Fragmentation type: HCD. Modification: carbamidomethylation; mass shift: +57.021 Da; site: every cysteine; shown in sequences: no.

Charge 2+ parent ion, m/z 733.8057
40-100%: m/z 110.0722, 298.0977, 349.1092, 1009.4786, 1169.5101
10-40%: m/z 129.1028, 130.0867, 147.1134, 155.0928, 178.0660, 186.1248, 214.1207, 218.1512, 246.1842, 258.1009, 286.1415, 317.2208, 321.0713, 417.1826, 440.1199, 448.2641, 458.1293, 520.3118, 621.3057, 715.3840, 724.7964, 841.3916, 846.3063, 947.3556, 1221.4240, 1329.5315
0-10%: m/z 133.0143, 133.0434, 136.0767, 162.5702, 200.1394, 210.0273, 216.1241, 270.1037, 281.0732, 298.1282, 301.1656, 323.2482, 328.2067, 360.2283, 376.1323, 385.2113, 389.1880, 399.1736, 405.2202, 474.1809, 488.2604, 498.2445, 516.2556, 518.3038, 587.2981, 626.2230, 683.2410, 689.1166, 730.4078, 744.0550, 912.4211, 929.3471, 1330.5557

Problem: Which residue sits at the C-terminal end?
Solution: Lysine (K)

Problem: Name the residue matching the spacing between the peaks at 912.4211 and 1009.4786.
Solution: A gap of 97.0575 fits proline (P), residue mass 97.0528.

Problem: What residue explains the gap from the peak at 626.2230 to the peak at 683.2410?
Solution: The gap is 57.0180, which matches glycine (G), residue mass 57.0215.

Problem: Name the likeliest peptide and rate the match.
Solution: HCCPAGYTCNVK
Match probability: 99%

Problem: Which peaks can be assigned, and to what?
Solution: imm H = 110.0722, y(1)-H2O = 129.1028, y(1)-NH3 = 130.0867, imm C(cam) = 133.0434, imm Y = 136.0767, y(1) = 147.1134, internal NV-CO = 186.1248, internal NV = 214.1207, y(2) = 246.1842, a(2) = 270.1037, b(2) = 298.0977, internal CC = 321.0713, y(3) = 360.2283, internal TCN = 376.1323, b(3)-H2O = 440.1199, b(3) = 458.1293, b(8)++ = 474.1809, y(5) = 621.3057, b(5) = 626.2230, b(6) = 683.2410, parent-H2O++ = 724.7964, y(7) = 841.3916, b(7) = 846.3063, y(8) = 912.4211, b(8)-H2O = 929.3471, b(8) = 947.3556, y(9) = 1009.4786, y(10) = 1169.5101, b(10) = 1221.4240, y(11) = 1329.5315

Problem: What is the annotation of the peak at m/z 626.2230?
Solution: m/z 626.2230 is b(5): the first 5 residues (HCCPA), charge 1+.

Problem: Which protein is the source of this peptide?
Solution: Progranulin (GRN, P28799), residues 480 to 491.

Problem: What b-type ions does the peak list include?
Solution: b2, b3, b5, b6, b7, b8 and b10.